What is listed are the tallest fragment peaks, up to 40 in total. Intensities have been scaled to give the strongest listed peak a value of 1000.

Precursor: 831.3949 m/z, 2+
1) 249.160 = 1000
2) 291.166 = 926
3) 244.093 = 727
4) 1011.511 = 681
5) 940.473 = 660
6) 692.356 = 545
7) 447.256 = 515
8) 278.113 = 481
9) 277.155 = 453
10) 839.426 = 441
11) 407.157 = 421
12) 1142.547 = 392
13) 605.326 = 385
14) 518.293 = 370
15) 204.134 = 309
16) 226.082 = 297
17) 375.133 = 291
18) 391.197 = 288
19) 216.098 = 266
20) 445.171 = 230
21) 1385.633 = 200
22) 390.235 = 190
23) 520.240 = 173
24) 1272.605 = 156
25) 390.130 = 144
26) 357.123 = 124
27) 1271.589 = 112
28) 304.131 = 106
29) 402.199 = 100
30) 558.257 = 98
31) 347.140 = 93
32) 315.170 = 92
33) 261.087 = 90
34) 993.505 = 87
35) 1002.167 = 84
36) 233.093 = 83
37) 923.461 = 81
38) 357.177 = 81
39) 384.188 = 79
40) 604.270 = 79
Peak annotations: a2 (249.160) | y3 (291.166) | internal NE (244.093) | y11 (1011.511) | y10 (940.473) | y8 (692.356) | y5 (447.256) | internal YN (278.113) | b2 (277.155) | y9 (839.426) | internal YNE (407.157) | y12 (1142.547) | y7 (605.326) | y6 (518.293) | y2 (204.134) | internal NE-H2O (226.082) | internal NEM (375.133) | b3 (391.197) | internal SAG (216.098) | y14 (1385.633) | y4 (390.235) | b4 (520.240) | internal NEM-H2O (357.123) | y13 (1271.589) | internal MAT (304.131) | y11-H2O (993.505)
Best hit: IYNEMATFSSAGVSGK (99%)
Modified residues: none
Calculated mass: 1660.7767 Da
Bonds covered: 13 of 15
Observed mass: 1660.775 Da
Stretches of unproven order: I1-Y2, G15-K16

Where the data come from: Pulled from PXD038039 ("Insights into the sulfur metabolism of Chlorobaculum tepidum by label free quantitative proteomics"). Sample origin: Chlorobaculum tepidum TLS. Conditions of this sample: material: whole cell lysate; time: 40 hours post incubation. Digest: trypsin. Fragmented by HCD.